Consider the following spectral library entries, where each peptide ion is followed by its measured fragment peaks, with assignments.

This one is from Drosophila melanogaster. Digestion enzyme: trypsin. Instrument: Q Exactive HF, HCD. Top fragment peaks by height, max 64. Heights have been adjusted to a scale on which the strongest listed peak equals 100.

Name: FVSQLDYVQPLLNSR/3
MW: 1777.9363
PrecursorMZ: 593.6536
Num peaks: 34
135.138 3
136.076 12 imm(Y)
172.853 3
183.150 4 PL-CO internal
187.145 3
211.145 3 PL internal
216.098 7 SQ internal
219.149 11 a2
235.144 3
236.596 3
303.460 15
303.504 17
311.173 3
334.140 4
350.212 7 y6^2+
355.075 4
376.195 8 y3
405.236 5 y7-H2O^2+
444.211 8 SQLD internal
489.278 15 y4
510.316 3
602.363 11 y5
690.346 10 b6
699.417 100 y6
752.317 4
779.318 4
810.449 12 y7-NH3
817.445 4
827.476 19 y7
835.402 5 b7-H2O
853.408 12 b7
936.395 5
971.836 4
1020.393 3
Estimated confidence: 0.99